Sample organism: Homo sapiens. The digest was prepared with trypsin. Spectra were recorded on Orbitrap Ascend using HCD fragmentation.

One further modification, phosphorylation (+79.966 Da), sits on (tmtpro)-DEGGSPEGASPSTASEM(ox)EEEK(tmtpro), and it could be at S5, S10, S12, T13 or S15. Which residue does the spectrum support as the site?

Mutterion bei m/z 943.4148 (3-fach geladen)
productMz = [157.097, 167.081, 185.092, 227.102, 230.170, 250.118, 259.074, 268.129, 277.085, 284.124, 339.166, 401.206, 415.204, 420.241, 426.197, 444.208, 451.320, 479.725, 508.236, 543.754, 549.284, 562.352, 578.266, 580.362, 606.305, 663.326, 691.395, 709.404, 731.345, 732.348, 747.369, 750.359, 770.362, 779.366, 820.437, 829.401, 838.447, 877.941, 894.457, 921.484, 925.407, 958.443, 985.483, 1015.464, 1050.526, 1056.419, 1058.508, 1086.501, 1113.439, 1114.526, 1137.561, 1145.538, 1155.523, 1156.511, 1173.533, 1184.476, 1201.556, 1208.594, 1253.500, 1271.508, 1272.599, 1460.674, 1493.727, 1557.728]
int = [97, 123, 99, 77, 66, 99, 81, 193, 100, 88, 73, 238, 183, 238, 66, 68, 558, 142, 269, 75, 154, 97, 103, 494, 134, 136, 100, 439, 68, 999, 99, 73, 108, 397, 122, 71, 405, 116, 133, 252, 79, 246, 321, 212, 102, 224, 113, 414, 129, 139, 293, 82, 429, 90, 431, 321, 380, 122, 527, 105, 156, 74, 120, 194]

Putting the modification on S5 matches b7 at 1056.419, b8 at 1113.439 and b9 at 1184.476; putting it on S10 does not. The ion evidence from y11^2 at 779.366, b7 at 1056.419 and b9 at 1184.476 matches a modified S5 and not a modification on S12. Putting the modification on S5 matches y11^2 at 779.366, b7 at 1056.419 and b9 at 1184.476; putting it on T13 does not. The modified residue is S5: (tmtpro)-DEGGS(ph)PEGASPSTASEM(ox)EEEK(tmtpro).

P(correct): 99%
Peak assignments: 732.35 b5-98 | 451.32 y1 | 1253.50 b10-18 | 580.36 y2 | 709.40 y3 | 1173.53 b10-98 | 1086.50 b9-98 | 838.45 y4 | 779.37 y11^2 | 1201.56 y7 | 1184.48 b9 | 985.48 y5 | 1137.56 y7-64 | 921.48 y5-64 | 958.44 b7-98 | 420.24 b1 | 1056.42 b7 | 1015.46 b8-98 | 1557.73 y11 | 1272.60 y8 | 549.28 b2 | 1114.53 y6 | 663.33 b4 | 606.31 b3 | 1113.44 b8 | 167.08 int(SP-18) | 1208.59 y8-64 | 820.44 y4-18 | 1493.73 y11-64 | 770.36 y11-18^2 | 1271.51 b10 | 1050.53 y6-64 | 277.09 int(EM(ox)) | 691.40 y3-18 | 747.37 y11-64^2 | 185.09 int(SP) | 562.35 y2-18 | 157.10 int(SP-28) | 284.12 int(PEG) | 259.07 int(EM(ox)-18) | 227.10 int(PE) | 1460.67 y10 | 829.40 b6-98 | 444.21 int(PSTAS)